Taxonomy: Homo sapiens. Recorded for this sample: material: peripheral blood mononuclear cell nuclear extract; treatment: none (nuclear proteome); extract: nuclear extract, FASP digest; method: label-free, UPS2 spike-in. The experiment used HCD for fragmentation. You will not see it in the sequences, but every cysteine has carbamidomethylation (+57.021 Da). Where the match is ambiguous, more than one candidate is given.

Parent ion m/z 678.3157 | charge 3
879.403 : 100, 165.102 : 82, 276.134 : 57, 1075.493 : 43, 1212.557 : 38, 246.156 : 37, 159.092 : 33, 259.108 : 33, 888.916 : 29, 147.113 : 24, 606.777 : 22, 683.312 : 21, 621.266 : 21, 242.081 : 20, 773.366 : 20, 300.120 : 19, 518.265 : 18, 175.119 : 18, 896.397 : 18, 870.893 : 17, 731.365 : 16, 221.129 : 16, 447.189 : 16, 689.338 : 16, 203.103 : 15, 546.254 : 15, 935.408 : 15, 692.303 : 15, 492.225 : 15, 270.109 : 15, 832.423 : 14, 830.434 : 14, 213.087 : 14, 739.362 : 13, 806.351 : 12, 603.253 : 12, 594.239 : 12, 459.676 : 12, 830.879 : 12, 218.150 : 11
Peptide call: FQPDSFVHGNSGAGNNWAK
P(correct): 0.99
Also possible: nothing close
Mods: none | Calculated monoisotopic mass: 2031.9187 Da | Error: +3.2 ppm | Intensity explained: 58% | From protein: Tubulin beta-1 chain (TUBB1, Q9H4B7) | Residues: 85-103 | Observed mass: 2031.925 Da
Peak assignments: 879.403 y17^2 | 276.134 b2 | 1075.493 y11 | 1212.557 y12 | 159.092 W immonium | 259.108 b2-17 | 147.113 y1 | 606.777 y12^2 | 683.312 internal PDSFVH | 773.366 y15^2 | 300.120 internal PDS | 870.893 y17-17^2 | 447.189 internal PDSF | 689.338 y6 | 546.254 internal PDSFV | 935.408 b18-17^2 | 692.303 b14-18^2 | 213.087 internal PD | 806.351 b16-18^2 | 830.879 y16^2 | 218.150 y2